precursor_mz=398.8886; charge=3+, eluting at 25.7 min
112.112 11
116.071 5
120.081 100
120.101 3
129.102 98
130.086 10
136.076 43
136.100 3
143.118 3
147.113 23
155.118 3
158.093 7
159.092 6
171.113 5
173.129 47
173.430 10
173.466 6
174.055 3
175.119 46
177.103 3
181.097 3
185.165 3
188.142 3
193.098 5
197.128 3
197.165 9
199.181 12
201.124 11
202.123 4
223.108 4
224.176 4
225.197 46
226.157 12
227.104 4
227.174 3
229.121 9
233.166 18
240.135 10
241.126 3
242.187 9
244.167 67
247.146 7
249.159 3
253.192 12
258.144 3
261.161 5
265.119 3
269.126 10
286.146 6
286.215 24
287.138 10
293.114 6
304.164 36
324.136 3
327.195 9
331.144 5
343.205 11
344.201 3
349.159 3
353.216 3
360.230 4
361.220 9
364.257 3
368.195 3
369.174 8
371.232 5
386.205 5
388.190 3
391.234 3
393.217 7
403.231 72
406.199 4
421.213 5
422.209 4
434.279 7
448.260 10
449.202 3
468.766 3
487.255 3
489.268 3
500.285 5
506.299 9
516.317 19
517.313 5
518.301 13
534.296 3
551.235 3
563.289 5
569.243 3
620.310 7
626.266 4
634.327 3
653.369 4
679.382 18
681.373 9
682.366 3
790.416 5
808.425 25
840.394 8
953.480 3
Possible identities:
* IKIGYGDGFPK: 99%
Modified residues: none
Chemical formula: C57H87N13O15
Calculated mass: 1193.6445 Da
Mass error: -0.4 ppm
Bond coverage: 8 of 10
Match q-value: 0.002
Protein match: Putative alanine racemase (HMPREF0397_1525, D5RE90)
Protein's organism: Fusobacterium nucleatum
Measured neutral mass: 1193.644 Da
Order taken from the database: I1-K2, G4-Y5
Peak assignments: 120.081 -> Imm-F; 129.102 -> y1-18; 130.086 -> y1-17; 136.076 -> Imm-Y; 147.113 -> y1; 224.176 -> b2-18; 226.157 -> y2-18; 242.187 -> b2; 244.167 -> y2; 391.234 -> y3; 393.217 -> precursor-17^3; 448.260 -> y4; 563.289 -> y5; 620.310 -> y6; 840.394 -> y8; 953.480 -> y9
Probable co-eluting peptide: FLKEYLVER, 3+, precursor 399.56. Ions: 175.119 -> y1; 261.161 -> b2; 304.164 -> y2; 403.231 -> y3; 516.317 -> y4; 518.301 -> b4; 679.382 -> y5; 808.425 -> y6

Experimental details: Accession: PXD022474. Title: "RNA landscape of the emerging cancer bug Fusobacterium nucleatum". Sample organism: Fusobacterium nucleatum subsp. nucleatum ATCC 23726. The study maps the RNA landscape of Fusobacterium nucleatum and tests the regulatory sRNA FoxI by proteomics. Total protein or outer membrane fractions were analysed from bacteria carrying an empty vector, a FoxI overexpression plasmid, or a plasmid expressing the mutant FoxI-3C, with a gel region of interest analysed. Sample conditions: strain: ATCC 23726. The enzyme used for digestion was trypsin. Peptides were fragmented with HCD and the spectra were recorded on Orbitrap Fusion.